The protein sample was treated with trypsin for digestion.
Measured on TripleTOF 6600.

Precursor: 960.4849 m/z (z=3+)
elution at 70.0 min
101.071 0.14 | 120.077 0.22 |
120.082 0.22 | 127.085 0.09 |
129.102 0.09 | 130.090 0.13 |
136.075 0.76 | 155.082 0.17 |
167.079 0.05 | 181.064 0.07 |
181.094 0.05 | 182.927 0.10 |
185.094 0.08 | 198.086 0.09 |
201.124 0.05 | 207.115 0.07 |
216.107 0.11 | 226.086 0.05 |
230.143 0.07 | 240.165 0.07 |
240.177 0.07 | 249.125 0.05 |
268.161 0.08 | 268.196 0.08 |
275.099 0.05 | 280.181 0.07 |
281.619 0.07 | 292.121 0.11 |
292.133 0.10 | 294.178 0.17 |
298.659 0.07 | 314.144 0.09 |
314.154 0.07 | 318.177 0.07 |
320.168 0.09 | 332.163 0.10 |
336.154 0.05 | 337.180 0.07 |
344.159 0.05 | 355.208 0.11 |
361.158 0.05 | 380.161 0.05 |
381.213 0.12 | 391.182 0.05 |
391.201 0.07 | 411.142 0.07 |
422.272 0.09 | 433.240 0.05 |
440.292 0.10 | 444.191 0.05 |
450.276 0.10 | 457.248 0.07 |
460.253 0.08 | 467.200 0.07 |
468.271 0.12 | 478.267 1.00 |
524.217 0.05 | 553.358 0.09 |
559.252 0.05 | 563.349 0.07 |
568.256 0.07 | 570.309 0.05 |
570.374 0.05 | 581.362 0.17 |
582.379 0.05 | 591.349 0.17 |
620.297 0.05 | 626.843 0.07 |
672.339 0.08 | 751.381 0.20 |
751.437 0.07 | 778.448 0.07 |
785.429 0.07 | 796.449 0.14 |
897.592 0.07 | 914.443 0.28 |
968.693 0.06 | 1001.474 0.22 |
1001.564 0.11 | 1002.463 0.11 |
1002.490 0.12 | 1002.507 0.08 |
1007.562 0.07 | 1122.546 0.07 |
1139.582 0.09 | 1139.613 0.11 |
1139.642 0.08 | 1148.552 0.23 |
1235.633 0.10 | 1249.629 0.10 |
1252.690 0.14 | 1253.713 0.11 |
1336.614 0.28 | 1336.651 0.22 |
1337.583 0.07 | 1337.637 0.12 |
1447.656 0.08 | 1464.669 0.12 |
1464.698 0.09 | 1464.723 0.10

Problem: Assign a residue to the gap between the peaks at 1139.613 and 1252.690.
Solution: That is a gap of 113.077, so it matches leucine or isoleucine (L/I) (residue mass 113.084).

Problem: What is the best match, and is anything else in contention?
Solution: GPLSLLSQTQNLYQSTFSYC[+57.0215]LPSFK
Match probability: 0.99

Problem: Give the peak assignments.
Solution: 101.071 is imm. Q, 120.082 is imm. F, 127.085 is a2, 129.102 is y1-H2O, 130.090 is y1-NH3, 136.075 is imm. Y, 155.082 is b2, 167.079 is int PS-H2O, 185.094 is int PS, 201.124 is int LS, 240.165 is a3, 249.125 is int TF, 268.161 is b3, 292.133 is int YQ, 294.178 is y2, 314.154 is int PSF-H2O, 332.163 is int PSF, 336.154 is int STF, 337.180 is b4-H2O, 344.159 is int TQN, 355.208 is b4, 381.213 is y3, 391.201 is int NLY, 440.292 is a5, 450.276 is b5-H2O, 460.253 is y4-H2O, 468.271 is b5, 478.267 is y4, 524.217 is int SYC[+57.0215]L, 563.349 is b6-H2O, 581.362 is b6, 591.349 is y5, 751.381 is y6, 778.448 is b8-H2O, 796.449 is b8, 914.443 is y7, 1001.474 is y8, 1002.463 is y8+i, 1002.490 is y8+i, 1007.562 is b10-H2O, 1122.546 is b11-NH3, 1139.613 is b11, 1148.552 is y9, 1235.633 is b12-NH3, 1249.629 is y10, 1252.690 is b12, 1253.713 is b12+i, 1336.614 is y11, 1337.637 is y11+i, 1447.656 is y12-NH3, 1464.669 is y12

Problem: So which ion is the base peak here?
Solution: The signal at m/z 478.267 is annotated y4: the last 4 residues (PSFK), charge 1+.

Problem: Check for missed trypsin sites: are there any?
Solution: It has none.